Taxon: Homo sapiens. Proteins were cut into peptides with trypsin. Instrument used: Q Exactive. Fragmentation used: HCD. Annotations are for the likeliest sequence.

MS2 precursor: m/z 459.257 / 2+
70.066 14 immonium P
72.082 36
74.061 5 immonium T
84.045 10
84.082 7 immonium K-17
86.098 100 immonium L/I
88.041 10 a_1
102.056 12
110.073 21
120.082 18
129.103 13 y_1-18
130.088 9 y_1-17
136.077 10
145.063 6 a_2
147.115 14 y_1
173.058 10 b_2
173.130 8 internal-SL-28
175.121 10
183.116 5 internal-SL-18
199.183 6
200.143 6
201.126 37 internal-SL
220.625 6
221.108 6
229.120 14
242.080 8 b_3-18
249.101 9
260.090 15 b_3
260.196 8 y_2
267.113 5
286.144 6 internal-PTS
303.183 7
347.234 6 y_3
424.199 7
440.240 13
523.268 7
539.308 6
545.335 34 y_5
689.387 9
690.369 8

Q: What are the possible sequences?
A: DGSLPTSLK
How sure: 99%